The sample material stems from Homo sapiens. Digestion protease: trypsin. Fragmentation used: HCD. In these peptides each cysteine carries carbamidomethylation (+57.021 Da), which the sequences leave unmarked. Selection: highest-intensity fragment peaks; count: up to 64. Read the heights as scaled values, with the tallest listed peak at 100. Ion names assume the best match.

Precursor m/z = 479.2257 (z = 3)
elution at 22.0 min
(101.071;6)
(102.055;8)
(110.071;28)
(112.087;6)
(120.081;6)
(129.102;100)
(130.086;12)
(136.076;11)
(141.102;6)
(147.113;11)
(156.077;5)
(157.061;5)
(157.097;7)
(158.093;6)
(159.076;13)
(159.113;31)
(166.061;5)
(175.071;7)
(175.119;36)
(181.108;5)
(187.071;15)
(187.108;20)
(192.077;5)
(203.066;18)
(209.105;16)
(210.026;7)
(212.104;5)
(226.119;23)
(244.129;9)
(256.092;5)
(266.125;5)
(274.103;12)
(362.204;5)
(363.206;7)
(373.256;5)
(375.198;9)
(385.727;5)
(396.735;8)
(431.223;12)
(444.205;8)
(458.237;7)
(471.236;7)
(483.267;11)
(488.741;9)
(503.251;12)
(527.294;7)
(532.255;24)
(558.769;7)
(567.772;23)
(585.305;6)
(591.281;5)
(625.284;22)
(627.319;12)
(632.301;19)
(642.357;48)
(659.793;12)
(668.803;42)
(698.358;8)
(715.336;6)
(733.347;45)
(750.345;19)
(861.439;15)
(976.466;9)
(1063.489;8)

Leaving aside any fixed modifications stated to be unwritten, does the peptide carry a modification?
The answer is yes: deamidation on Q9.

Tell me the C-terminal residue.
R = arginine.

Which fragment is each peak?
101.071 → immonium Q
102.055 → immonium E
112.087 → immonium R-NH3
158.093 → y1-NH3
159.076 → int AS
159.113 → a2
175.071 → int SD-CO
175.119 → y1
187.071 → int DA
187.108 → b2
203.066 → int SD
244.129 → int DK
256.092 → int SDA-H2O
274.103 → int SDA
375.198 → y3
431.223 → y7²⁺
488.741 → y8²⁺
503.251 → y4
532.255 → y9²⁺
558.769 → y10-H2O²⁺
567.772 → y10²⁺
625.284 → y11²⁺
632.301 → y5
659.793 → y12-H2O²⁺
668.803 → y12²⁺
715.336 → y6-H2O
733.347 → y6
861.439 → y7
976.466 → y8
1063.489 → y9

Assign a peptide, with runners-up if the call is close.
VSDASDKTQ[Deamidated]QAER
ID confidence: fairly high
Not ruled out: VSDASDKTQQ[Deamidated]AER [very low]

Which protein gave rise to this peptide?
Laminin subunit gamma-2 (LAMC2, Q13753), residues 983 to 995.

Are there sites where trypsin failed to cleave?
Yes: after K7 (1 in all).

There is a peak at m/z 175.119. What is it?
m/z 175.119 = y1; the last residue (R), charge 1+.

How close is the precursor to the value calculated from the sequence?
Calculation gives m/z 479.2268, hence an error of -2.4 ppm.